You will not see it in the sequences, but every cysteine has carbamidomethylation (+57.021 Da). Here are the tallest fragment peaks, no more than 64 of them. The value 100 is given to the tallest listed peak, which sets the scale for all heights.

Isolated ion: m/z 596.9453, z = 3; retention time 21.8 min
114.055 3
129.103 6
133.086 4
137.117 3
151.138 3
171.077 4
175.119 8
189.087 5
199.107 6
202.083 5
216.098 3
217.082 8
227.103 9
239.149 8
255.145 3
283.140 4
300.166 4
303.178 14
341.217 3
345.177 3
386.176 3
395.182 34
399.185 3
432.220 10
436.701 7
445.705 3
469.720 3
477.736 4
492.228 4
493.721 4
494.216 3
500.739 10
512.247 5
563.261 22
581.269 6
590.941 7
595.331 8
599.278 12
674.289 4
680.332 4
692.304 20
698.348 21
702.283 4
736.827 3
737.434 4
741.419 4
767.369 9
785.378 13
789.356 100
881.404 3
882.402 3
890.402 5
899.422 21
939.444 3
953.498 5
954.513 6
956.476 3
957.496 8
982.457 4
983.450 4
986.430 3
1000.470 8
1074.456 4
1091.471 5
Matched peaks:
* 175.12 = y_1
* 303.18 = y_2
* 432.22 = y_3
* 563.26 = y_4
* 692.30 = y_5
* 789.36 = y_6
* 395.18 = y_6++
* 890.40 = y_7
* 445.71 = y_7++
* 1091.47 = y_9
* 300.17 = b_3
* 512.25 = b_5
* 599.28 = b_6
* 698.35 = b_7
* 785.38 = b_8
* 899.42 = b_9
* 1000.47 = b_10
* 500.74 = b_10++
* 674.29 = y_5-H2O
* 386.18 = y_6-H2O++
* 436.70 = y_7-H2O++
* 986.43 = y_8-H2O
* 493.72 = y_8-H2O++
* 494.22 = y_8-NH3++
* 1074.46 = y_9-NH3
* 736.83 = y_13-NH3++
* 283.14 = b_3-NH3
* 581.27 = b_6-H2O
* 680.33 = b_7-H2O
* 767.37 = b_8-H2O
* 881.40 = b_9-H2O
* 882.40 = b_9-NH3
* 982.46 = b_10-H2O
* 983.45 = b_10-NH3
* 492.23 = b_10-NH3++
* 590.94 = parent-H2O+++
* 199.11 = internal-TP
* 202.08 = internal-SN
* 216.10 = internal-NT
* 227.10 = internal-PE
* 399.19 = internal-PDSV
Top candidate: KGNPDSVSNTPEMEQR
Match probability: 99%
Next best: none
Chemical formula: C71H117N23O29S
Precursor error: +1.8 ppm
Source protein: Nuclear valosin-containing protein-like (NVL, O15381)
Protein's organism: Homo sapiens
Order taken from the database: K1-N3, P4-D5

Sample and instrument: The analysed material came from Homo sapiens. Sample details: extract: whole proteome; method: triplex SILAC (light/medium/heavy), basic reversed-phase fractionation, Q Exactive; silac mix: light DMSO, medium lenalidomide 1 uM, heavy lenalidomide 10 uM; fraction: 06. Digestion enzyme: trypsin. Fragmentation = HCD.